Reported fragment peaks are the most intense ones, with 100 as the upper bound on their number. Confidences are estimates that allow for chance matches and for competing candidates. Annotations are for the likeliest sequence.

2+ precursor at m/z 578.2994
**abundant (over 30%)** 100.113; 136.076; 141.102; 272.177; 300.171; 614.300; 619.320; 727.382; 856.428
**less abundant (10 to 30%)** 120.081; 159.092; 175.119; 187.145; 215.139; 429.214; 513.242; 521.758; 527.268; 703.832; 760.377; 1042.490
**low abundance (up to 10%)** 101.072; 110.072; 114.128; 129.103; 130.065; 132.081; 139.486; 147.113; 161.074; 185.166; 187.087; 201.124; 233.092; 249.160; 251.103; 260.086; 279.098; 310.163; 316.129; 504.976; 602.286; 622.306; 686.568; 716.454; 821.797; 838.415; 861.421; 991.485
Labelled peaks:
- y1, 175.119
- y4, 527.268
- y5, 614.300
- y6, 727.382
- y7, 856.428
- y8++, 521.758
- b2, 300.171
- b3, 429.214
- y7-H2O, 838.415
- y8-NH3++, 513.242
- a2, 272.177
- internal LS, 201.124
- internal WE, 316.129
- imm(Q), 101.072
- imm(H), 110.072
- imm(W), 159.092
Suggested sequence: IWELSSQHR
Conf.: secure, 99%
Also possible: none in contention
PTMs: none; Monoisotopic mass: 1154.5833 Da; Error: +0.9 ppm; Cleavages seen: 6 of 8; Residues whose order the peaks leave open: S6-H8

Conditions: The sample derives from Mus musculus. Conditions of this sample: material: brain. The protein sample was treated with trypsin for digestion. Measurements were performed with Q Exactive as the instrument.